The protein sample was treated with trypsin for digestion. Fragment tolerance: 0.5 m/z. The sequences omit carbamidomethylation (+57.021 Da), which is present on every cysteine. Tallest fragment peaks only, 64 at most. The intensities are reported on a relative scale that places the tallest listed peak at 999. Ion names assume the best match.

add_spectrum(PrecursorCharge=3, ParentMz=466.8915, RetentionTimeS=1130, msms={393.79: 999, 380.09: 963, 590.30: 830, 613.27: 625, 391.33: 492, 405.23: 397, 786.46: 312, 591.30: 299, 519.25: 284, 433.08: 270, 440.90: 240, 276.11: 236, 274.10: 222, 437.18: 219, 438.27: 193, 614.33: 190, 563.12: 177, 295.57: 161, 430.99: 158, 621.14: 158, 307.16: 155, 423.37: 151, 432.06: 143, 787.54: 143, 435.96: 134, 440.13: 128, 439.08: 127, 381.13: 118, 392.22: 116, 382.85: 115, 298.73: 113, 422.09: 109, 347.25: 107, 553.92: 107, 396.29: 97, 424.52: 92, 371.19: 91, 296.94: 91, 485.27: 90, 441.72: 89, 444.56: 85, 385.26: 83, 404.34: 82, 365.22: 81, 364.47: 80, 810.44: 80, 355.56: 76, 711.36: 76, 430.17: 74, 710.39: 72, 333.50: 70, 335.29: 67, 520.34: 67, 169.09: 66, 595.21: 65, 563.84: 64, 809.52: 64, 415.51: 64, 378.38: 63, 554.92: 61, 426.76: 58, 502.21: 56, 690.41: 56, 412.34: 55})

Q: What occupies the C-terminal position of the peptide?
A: Arginine (R)

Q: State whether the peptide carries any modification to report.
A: No, there is none to report.

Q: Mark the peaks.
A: y2 at 276.11, y3 at 391.33, y4 at 519.25, y5 at 590.30, y7 at 786.46, y7 2+ at 393.79, y11 2+ at 621.14, b3 at 274.10, b4 at 371.19, b5 at 485.27, b6 at 613.27, b6 2+ at 307.16, b7 at 710.39, b8 at 809.52, b8 2+ at 405.23, b9 2+ at 440.90, y4-NH3 at 502.21, b6-H2O at 595.21, b8-H2O 2+ at 396.29, y3 13C at 392.22, y4 13C at 520.34, y5 13C at 591.30, b6 13C at 614.33, y7 13C at 787.54

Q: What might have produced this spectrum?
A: TGDPNQPVAQDTR, high